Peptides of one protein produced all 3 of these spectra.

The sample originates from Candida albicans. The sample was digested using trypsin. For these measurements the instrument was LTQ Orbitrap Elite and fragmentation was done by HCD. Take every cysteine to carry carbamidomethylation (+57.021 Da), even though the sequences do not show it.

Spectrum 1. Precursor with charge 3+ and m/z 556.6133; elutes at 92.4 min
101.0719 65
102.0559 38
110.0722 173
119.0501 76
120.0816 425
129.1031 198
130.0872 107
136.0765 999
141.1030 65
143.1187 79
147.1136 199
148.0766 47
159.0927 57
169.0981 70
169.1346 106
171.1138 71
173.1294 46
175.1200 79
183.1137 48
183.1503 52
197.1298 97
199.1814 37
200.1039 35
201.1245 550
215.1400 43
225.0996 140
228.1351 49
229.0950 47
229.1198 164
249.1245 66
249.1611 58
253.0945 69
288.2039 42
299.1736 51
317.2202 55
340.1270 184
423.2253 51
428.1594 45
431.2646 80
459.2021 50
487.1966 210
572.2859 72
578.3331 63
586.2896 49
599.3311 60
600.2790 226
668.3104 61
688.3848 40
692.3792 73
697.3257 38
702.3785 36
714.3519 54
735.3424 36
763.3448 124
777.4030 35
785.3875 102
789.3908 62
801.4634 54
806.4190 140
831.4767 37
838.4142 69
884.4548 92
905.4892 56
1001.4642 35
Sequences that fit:
* SHDFLYVNNFNGIK	99%
Peak assignments:
110.0722: Imm-H
120.0816: Imm-F
129.1031: y1-H2O
130.0872: y1-NH3
136.0765: Imm-Y
143.1187: internal GI-CO
147.1136: y1
171.1138: internal GI
225.0996: b2
229.0950: internal NN
253.0945: internal HD
317.2202: y3
340.1270: b3
431.2646: y4
459.2021: a4
487.1966: b4
572.2859: a5
578.3331: y5
600.2790: b5
692.3792: y6
763.3448: b6
789.3908: y7-NH3
806.4190: y7
905.4892: y8
Likely also present: DIVAQYFEK, 2+, precursor 556.79. Ions: b2 229.1198, y3 423.2253, y4 586.2896, y5 714.3519, y6 785.3875, y7 884.4548

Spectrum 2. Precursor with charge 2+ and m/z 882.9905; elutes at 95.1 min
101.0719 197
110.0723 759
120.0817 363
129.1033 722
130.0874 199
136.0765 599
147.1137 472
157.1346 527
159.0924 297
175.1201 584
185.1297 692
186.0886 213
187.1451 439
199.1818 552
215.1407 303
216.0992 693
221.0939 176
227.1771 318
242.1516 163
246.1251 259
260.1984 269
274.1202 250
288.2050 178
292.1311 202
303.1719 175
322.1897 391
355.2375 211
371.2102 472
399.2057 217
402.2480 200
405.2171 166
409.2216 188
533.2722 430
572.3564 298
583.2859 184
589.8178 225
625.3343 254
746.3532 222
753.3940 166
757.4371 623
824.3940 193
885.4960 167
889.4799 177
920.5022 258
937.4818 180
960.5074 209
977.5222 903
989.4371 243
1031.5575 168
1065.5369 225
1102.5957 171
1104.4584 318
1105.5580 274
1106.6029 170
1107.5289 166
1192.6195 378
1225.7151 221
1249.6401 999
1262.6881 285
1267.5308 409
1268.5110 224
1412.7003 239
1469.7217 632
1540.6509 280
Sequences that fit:
* IAHSMHFIQLAANALK	99%
Peak assignments:
101.0719: Imm-Q
110.0723: Imm-H
120.0817: Imm-F
129.1033: y1-H2O
130.0874: y1-NH3
147.1137: y1
157.1346: a2
185.1297: b2
260.1984: y2
322.1897: b3
355.2375: internal IQL
409.2216: b4
533.2722: b9²⁺
589.8178: b10²⁺
625.3343: b11²⁺
753.3940: b14²⁺
824.3940: b7
937.4818: b8
1065.5369: b9
1225.7151: y11

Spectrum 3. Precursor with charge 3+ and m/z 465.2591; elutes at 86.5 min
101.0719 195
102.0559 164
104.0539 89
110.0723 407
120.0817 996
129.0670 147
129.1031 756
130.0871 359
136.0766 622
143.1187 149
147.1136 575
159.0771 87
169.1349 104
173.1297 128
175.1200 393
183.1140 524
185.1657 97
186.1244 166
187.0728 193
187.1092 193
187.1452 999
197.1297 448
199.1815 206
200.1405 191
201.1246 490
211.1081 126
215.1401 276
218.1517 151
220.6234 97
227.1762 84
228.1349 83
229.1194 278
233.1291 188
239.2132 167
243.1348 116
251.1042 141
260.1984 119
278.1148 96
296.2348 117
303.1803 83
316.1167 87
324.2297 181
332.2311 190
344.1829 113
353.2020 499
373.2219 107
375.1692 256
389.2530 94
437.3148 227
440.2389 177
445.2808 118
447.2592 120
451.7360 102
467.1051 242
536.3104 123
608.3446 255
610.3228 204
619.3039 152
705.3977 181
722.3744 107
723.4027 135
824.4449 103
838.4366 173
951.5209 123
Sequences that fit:
* TLEVLDIYDGKK	99%
Peak assignments:
102.0559: Imm-E
129.1031: y1-H2O
130.0871: y1-NH3
136.0766: Imm-Y
147.1136: y1
187.1452: a2
197.1297: b2-H2O
215.1401: b2
332.2311: y3
344.1829: b3
353.2020: y6-H2O²⁺
447.2592: y4
610.3228: y5
705.3977: y6-H2O
723.4027: y6
838.4366: y7
951.5209: y8

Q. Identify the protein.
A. Mitochondrial 15S rRNA processing factor CCM1 (PPR4, A0A1D8PN34).

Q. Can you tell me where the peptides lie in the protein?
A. IAHSMHFIQLAANALK (176-191), SHDFLYVNNFNGIK (213-226), TLEVLDIYDGKK (278-289).

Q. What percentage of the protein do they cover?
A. Sequence coverage is 6% (42 of 753 residues).